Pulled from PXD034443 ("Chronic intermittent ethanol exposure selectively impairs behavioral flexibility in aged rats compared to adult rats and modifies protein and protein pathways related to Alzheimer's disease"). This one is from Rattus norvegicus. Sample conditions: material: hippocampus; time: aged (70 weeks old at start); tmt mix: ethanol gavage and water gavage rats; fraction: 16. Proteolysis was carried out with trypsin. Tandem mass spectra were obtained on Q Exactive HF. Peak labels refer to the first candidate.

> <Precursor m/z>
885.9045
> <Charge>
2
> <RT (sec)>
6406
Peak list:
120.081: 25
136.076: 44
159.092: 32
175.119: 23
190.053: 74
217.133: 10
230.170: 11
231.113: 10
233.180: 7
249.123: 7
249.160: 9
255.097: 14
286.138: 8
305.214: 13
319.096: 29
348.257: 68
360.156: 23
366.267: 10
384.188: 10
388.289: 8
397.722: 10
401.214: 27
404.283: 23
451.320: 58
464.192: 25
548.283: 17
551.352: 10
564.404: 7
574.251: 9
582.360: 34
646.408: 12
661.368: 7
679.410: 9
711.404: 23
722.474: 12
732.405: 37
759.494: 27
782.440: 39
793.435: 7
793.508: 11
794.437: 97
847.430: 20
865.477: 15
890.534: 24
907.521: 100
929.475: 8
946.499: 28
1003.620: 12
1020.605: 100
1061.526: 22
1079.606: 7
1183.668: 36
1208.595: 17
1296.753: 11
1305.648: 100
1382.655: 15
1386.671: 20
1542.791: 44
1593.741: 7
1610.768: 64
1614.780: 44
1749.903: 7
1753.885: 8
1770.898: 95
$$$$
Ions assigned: 120.081 immonium F; 175.119 y1; 190.053 b1; 255.097 b2-CH4SO; 286.138 int VDA; 319.096 b2; 360.156 int PFD; 384.188 y3-NH3; 401.214 y3; 548.283 y4; 574.251 int PFDVD; 661.368 y5; 732.405 y6; 847.430 y7; 929.475 y8-NH3; 946.499 y8; 1061.526 y9; 1208.595 y10; 1305.648 y11
Putative IDs:
1. [Acetyl]-M[Oxidation]EFPFDVDALFPER (prob. 0.99)
PTMs: acetylation on the N-terminus and oxidation on M1 | Formula: C82H115N17O25S | Theoretical neutral mass: 1769.7971 Da | Error: -1.5 ppm | Bonds covered: 12 of 13 | Observed mass: 1769.794 Da | Stretches of unproven order: P12-E13
Probably co-isolated: [TMTpro]-DILLMLSDMDINAIAGTLK[TMTpro] (3+), giving 451.320 y1; 564.404 y2; 646.408 b3; 722.474 y4; 759.494 b4; 793.508 y5; 890.534 b5; 1003.620 b6; 1749.903 b13